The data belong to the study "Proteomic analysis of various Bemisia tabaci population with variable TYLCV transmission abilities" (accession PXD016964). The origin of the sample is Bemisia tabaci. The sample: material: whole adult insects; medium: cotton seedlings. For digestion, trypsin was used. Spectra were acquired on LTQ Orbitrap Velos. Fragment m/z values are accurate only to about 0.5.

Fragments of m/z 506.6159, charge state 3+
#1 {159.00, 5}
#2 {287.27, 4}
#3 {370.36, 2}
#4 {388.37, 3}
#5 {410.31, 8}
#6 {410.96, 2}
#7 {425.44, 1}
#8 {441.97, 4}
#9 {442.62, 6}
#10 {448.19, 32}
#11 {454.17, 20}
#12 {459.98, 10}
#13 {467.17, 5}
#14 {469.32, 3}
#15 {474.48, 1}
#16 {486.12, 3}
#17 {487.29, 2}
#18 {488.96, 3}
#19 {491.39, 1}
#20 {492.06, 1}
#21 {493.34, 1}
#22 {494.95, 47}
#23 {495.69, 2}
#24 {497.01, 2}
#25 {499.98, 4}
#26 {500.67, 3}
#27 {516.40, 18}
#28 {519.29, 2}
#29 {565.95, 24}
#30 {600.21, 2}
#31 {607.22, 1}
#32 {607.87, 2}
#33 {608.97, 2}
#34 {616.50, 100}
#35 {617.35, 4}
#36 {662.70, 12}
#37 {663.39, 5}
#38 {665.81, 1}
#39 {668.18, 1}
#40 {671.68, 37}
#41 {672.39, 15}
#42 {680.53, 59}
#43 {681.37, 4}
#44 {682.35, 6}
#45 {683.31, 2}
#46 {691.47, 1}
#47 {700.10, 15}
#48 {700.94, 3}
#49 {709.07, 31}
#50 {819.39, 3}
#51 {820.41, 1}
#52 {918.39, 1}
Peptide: TGQTVIVHYTGTLK, very strong, 99%
Molecular formula: C68H112N18O21 | Theoretical neutral mass: 1516.8249 Da | Backbone bonds with an ion: 8 of 13 | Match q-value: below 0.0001 | Protein match: peptidylprolyl isomerase (BEMITA_LOCUS6613, A0A9P0AAH7) | Protein positions: 19-32 | Species: Bemisia tabaci | Measured neutral mass: 1516.826 Da
Peaks accounted for:
- 682.35: y6
- 819.39: y7
- 410.31: y7^2
- 459.98: y8^2
- 516.40: y9^2
- 565.95: y10^2
- 616.50: y11^2
- 680.53: y12^2
- 454.17: y12^3
- 709.07: y13^2
- 159.00: b2
- 287.27: b3
- 700.10: y13-H2O^2
- 469.32: b5-H2O
- 683.31: y6 iso1
- 820.41: y7 iso1